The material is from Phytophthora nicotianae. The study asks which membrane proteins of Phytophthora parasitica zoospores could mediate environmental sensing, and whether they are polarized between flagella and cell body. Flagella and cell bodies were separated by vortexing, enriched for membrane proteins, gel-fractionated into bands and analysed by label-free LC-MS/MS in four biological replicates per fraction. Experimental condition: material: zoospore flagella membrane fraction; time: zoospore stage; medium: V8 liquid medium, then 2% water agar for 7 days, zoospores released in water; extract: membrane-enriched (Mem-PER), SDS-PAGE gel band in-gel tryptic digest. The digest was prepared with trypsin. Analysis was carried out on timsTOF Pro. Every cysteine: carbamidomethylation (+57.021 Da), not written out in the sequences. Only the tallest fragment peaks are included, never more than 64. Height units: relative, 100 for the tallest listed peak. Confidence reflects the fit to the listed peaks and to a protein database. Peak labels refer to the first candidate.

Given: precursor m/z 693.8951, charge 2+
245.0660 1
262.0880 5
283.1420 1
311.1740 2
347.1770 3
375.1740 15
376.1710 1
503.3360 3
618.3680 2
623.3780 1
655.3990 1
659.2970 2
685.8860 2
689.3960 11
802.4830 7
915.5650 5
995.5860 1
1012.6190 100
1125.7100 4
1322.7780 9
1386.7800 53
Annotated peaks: 245.0660 b2-NH3; 262.0880 b2; 311.1740 b3-CH4SO; 347.1770 a3; 375.1740 b3; 503.3360 y4; 618.3680 y5; 623.3780 PLIADI internal; 689.3960 y6; 802.4830 y7; 915.5650 y8; 995.5860 y9-NH3; 1012.6190 y9; 1125.7100 y10
Possible sequences: {"M[+15.9949]NIPLIADISKR": 0.99}
Molecular formula: C60H107N17O18S
Calculated mass: 1385.7701 Da
Share of listed intensity explained: 70%
Bond coverage: 7 of 11
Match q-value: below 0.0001
Neutral mass: 1385.776 Da
Residues the ladder does not order: M1-N2, I9-R12